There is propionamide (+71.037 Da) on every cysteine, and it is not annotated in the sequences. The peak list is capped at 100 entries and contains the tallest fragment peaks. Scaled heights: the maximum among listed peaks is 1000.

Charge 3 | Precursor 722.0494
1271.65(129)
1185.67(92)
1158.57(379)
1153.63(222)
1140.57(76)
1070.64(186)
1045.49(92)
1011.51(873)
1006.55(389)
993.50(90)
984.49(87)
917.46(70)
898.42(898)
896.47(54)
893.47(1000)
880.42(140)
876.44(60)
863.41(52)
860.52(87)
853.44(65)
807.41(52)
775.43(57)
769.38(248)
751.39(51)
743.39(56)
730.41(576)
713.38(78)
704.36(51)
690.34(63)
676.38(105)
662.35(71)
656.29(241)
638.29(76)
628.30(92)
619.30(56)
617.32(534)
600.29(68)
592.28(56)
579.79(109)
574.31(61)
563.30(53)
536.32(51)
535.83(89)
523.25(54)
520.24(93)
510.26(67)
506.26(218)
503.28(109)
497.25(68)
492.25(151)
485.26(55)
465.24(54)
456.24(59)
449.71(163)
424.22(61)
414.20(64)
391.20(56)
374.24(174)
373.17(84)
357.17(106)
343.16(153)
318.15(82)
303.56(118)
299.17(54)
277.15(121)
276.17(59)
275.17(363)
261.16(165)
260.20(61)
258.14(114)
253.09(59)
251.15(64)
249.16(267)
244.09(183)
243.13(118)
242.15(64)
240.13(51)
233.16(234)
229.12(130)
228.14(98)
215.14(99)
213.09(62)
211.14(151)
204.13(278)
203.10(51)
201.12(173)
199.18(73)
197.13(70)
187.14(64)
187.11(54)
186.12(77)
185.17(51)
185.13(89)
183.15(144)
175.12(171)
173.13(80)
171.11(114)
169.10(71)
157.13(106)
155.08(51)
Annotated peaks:
mz,ion
204.13,y2
275.17,y3
374.24,y4
503.28,y5
617.32,y6
730.41,y7
893.47,y8
1006.55,y9
1153.63,y10
656.29,b7
769.38,b8
898.42,b9
449.71,b9^2+
1011.51,b10
506.26,b10^2+
1158.57,b11
579.79,b11^2+
1271.65,b12
186.12,y2-H2O
187.11,y2-NH3
258.14,y3-NH3
485.26,y5-H2O
600.29,y6-NH3
713.38,y7-NH3
876.44,y8-NH3
638.29,b7-H2O
880.42,b9-H2O
993.50,b10-H2O
497.25,b10-H2O^2+
1140.57,b11-H2O
628.30,a7
157.13,int AL-CO
171.11,int VA
185.13,int AL
201.12,int EV-CO
203.10,int TT
215.14,int LE-CO
228.14,int LN
229.12,int EV
233.16,int LF-CO
243.13,int LE
244.09,int NE
249.16,int LY-CO
261.16,int LF
277.15,int LY
343.16,int NEV
357.17,int LNE
391.20,int YLN
414.20,int NEVA
424.22,int FLY
456.24,int LNEV
520.24,int YLNE
Best hit: GTTHSTALELFLYLNEVAGK [0.99]
Modifications: none
Calculated mass: 2163.1212 Da
Error: +2.4 ppm
Bond coverage: 12 of 19
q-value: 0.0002
Species: Bos taurus
Order not shown by the fragments: G1-A7, G19-K20

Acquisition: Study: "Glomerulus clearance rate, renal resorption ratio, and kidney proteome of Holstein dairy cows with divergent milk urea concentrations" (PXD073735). The sample comes from Bos taurus. The study asks why Holstein dairy cows with high milk urea concentrations have lower renal clearance of urea, uric acid and creatinine. It compares renal clearance and the kidney cortex and medulla proteome of 9 high-milk-urea cows with 9 low-milk-urea cows kept on the same diet. Recorded for this sample: strain: German Holstein; material: kidney cortex and medulla; medium: total mixed ration, 15% crude protein. Protein digestion was performed with trypsin. Source instrument: Q Exactive HF.